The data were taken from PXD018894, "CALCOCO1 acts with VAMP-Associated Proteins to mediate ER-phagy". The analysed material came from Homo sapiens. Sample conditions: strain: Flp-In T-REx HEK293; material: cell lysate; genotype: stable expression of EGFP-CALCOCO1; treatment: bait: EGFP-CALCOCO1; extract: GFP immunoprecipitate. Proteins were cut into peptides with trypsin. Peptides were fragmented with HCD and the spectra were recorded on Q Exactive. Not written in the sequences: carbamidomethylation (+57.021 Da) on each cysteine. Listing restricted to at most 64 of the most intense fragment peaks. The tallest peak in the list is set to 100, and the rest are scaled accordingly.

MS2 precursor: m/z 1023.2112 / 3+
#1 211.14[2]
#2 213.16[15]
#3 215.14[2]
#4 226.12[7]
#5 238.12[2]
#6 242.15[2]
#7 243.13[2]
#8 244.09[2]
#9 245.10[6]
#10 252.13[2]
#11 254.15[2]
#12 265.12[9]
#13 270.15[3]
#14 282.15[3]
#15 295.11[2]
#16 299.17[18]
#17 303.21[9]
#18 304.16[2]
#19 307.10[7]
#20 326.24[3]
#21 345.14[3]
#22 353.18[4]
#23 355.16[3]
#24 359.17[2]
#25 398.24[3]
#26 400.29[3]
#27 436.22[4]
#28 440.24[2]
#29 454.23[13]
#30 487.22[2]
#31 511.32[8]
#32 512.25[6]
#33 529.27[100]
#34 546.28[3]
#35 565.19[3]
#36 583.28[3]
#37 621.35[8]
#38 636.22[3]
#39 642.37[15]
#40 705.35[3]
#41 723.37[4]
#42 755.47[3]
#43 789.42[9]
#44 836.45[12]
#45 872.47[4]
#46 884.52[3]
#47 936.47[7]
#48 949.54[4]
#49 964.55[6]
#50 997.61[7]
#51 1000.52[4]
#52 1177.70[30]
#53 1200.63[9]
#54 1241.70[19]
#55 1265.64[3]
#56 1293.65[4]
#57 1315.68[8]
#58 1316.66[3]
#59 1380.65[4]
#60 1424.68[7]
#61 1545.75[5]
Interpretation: IVLGQPPSATPTAILTQDSLQM(ox)FLPQER, probability 90%
PTMs: oxidation on M22
Formula: C136H223N35O43S
Matched intensity: 53%
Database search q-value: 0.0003
Organism: Homo sapiens
Peak labels: 213.16 (b2) | 252.13 (internal ATP-H2O) | 270.15 (internal ATP) | 282.15 (internal PPS) | 299.17 (internal LGQ) | 304.16 (y2) | 326.24 (b3) | 345.14 (internal TQD) | 353.18 (internal PPSA) | 355.16 (internal PQE) | 454.23 (internal PPSAT) | 511.32 (b5) | 512.25 (y4-NH3) | 529.27 (y4) | 642.37 (y5) | 789.42 (y6) | 872.47 (y7-CH4SO) | 936.47 (y7) | 964.55 (b10) | 1000.52 (y8-CH4SO) | 1200.63 (y10-CH4SO)